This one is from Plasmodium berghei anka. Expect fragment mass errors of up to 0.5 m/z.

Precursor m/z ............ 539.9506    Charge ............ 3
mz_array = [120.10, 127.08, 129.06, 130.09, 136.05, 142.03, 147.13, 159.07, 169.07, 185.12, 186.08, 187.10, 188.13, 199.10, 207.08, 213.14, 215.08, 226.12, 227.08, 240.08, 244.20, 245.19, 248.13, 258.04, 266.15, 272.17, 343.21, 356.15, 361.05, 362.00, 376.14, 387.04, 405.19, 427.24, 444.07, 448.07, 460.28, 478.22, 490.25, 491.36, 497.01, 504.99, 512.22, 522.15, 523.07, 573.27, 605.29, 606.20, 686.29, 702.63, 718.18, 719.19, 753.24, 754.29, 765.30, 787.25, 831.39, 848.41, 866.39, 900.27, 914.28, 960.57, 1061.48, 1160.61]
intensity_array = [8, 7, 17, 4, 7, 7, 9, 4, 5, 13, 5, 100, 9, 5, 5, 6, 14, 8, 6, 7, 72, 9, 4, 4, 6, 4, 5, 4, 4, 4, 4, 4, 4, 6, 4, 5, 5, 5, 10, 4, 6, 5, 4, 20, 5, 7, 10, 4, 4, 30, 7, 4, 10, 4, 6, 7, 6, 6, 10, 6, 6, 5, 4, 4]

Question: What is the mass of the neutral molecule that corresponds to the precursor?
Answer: 1616.830 Da; that is (m/z − 1.00728) times 3.

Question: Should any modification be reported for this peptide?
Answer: Yes, modified as follows: phosphorylation on T8.

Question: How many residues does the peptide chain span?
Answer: The peptide is 14 residues long.

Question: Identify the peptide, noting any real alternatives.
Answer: ITHSGLNT(+79.97)INIINK, very likely, 90%; ITHS(+79.97)GLNTINIINK, long shot, 5%

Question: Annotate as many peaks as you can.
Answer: y1-H2O = 129.06, y1 = 147.13, a2 = 187.10, b2 = 215.08, y4++ or y2-NH3 = 244.20, b9-H3PO4++ = 460.28, b5-H2O = 478.22, y12++ = 702.63, y13++ = 753.24

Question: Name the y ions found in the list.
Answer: y1, y12 and y13.

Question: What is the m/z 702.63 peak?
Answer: m/z 702.63 is due to y12++, that is, the last 12 residues (HSGLNTINIINK), charge 2+.